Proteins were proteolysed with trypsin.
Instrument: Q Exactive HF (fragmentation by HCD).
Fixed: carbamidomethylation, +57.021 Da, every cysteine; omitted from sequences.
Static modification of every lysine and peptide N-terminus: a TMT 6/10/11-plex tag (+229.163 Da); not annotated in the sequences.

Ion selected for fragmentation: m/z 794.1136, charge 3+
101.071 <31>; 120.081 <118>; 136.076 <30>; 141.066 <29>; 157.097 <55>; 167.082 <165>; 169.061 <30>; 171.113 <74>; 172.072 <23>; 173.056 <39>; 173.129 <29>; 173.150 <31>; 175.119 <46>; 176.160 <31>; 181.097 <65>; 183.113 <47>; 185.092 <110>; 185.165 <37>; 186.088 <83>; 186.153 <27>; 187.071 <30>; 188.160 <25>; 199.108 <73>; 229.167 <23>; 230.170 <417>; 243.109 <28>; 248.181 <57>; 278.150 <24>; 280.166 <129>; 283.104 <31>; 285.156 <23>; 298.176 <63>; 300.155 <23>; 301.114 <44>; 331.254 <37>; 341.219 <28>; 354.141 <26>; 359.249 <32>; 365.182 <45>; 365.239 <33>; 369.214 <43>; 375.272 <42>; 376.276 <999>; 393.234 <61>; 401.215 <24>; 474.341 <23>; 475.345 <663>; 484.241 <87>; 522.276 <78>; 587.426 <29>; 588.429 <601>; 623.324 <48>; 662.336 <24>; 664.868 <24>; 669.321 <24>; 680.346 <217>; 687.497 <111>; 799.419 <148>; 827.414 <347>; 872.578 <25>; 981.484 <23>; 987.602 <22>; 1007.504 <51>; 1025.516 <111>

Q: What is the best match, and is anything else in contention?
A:
1. YETGFPTPSLADGQVLVK - 0.99

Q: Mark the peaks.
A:
101.071: Imm-Q
120.081: Imm-F
136.076: Imm-Y
157.097: int(PS-CO)
167.082: int(PS-H2O)
171.113: int(PT-CO)
173.056: int(DG)
181.097: int(PT-H2O)
185.092: int(PS)
186.088: int(GQ)
187.071: int(AD)
199.108: int(PT)
230.170: tag ion
280.166: int(PSL-H2O)
285.156: int(GQV)
298.176: int(PSL)
300.155: int(LAD)
301.114: int(DGQ)
341.219: int(QVL)
359.249: y1-NH3
365.239: a1
369.214: int(PSLA)
376.276: y1
393.234: b1
475.345: y2
484.241: int(PSLAD)
522.276: b2
588.429: y3
623.324: b3
662.336: b4-H2O
680.346: b4
687.497: y4
799.419: a5
827.414: b5
872.578: y6
987.602: y7
1007.504: b7-H2O
1025.516: b7

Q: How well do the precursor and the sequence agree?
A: Theoretical m/z 794.1103; mass error +4.1 ppm.

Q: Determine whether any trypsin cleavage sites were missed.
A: None.